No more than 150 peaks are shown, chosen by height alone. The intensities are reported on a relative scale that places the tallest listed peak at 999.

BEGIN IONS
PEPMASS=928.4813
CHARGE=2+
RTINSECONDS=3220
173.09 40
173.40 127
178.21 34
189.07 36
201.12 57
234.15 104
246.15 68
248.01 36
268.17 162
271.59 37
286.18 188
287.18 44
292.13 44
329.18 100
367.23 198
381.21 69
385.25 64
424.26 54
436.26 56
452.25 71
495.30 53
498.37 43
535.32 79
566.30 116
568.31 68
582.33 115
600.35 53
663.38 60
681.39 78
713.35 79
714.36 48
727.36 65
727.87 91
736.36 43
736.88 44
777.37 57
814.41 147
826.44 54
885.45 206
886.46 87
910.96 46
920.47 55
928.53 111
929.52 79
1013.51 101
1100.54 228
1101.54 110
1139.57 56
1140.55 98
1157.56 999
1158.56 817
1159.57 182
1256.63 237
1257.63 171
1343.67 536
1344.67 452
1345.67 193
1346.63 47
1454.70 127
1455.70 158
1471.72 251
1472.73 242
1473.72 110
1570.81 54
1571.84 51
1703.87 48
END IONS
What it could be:
* ALTVQSVGSQATFNAFSK (0.99)
Modifications: none | Calculated monoisotopic mass: 1854.9476 Da | Precursor mass error: +0.3 ppm | Intensity explained: 81% | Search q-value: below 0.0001 | Organism: Ferrimicrobium acidiphilum | Measured neutral mass: 1854.948 Da
Annotated peaks:
- internal TV, 201.12
- y2, 234.15
- b3-H2O, 268.17
- b3, 286.18
- b3 isotope, 287.18
- internal TVQ, 329.18
- b4-H2O, 367.23
- y3, 381.21
- b4, 385.25
- y4, 452.25
- b5-H2O, 495.30
- y5, 566.30
- b6-H2O, 582.33
- b7-H2O, 681.39
- y14-H2O(2+), 727.36
- y14-H2O(2+) isotope, 727.87
- y14(2+), 736.36
- y7, 814.41
- b9-NH3, 826.44
- y8, 885.45
- y9, 1013.51
- y10, 1100.54
- y10 isotope, 1101.54
- y11-NH3, 1140.55
- y11, 1157.56
- y11 isotope, 1158.56
- y11 2nd isotope, 1159.57
- y12, 1256.63
- y12 isotope, 1257.63
- y13, 1343.67
- y13 isotope, 1344.67
- y13 2nd isotope, 1345.67
- y14-NH3, 1454.70
- y14-NH3 isotope, 1455.70
- y14, 1471.72
- y14 isotope, 1472.73
- y14 2nd isotope, 1473.72
- y15, 1570.81

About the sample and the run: The sample originates from Ferrimicrobium acidiphilum DSM 19497. Recorded for this sample: strain: DSM 19497; material: cells. The peptides result from digestion with trypsin. Fragmentation by HCD; spectra measured on Orbitrap Fusion.